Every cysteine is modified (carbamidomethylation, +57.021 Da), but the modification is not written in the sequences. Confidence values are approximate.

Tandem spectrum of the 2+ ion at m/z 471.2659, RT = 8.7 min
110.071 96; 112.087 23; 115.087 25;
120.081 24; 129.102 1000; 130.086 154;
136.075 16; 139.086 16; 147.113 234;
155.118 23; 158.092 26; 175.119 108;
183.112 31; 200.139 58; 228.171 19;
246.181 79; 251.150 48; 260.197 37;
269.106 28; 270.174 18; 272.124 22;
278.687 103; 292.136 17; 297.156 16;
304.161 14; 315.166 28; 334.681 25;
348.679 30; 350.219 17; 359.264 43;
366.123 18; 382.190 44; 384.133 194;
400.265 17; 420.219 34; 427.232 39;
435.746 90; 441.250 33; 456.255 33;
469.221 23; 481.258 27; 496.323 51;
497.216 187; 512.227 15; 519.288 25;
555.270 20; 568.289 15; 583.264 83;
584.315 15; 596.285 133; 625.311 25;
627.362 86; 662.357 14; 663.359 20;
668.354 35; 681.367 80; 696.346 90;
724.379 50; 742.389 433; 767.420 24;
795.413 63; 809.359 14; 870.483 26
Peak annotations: y1 at 147.113, y2 at 246.181, y3 at 359.264, y4 at 496.323, y5 at 627.362, y6 at 742.389, y7 at 870.483, y7^2 at 435.746, b2 at 200.139, b3 at 315.166, b5 at 583.264, b5^2 at 292.136, b6 at 696.346, b6^2 at 348.679, b7 at 795.413, y1-H2O at 129.102, y1-NH3 at 130.086, y2-H2O at 228.171, y6-H2O at 724.379, y7-NH3^2 at 427.232, b2-NH3 at 183.112, b3-H2O at 297.156, a5 at 555.270, a6 at 668.354, a7 at 767.420, int. HL at 251.150, int. MH at 269.106, int. HLV at 350.219, int. MHL at 382.190, int. DMH at 384.133, int. MHLV at 481.258, int. DMHL at 497.216, int. KDMH at 512.227, immonium H at 110.071
Peptide call: AKDMHLVK
Reliability: confident, 99%
Other contenders: none
Chemical formula: C41H72N12O11S
Precursor error: +0.9 ppm
Bonds covered: 7 of 7
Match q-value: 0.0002

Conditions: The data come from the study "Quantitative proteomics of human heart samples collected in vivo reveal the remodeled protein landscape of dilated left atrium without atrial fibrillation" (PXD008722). Taxonomy: Homo sapiens. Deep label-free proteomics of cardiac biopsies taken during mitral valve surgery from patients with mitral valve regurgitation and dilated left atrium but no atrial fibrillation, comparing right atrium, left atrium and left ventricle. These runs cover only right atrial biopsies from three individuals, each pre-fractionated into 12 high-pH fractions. Cleaved with trypsin. The spectra come from Q Exactive, and fragmentation was by HCD.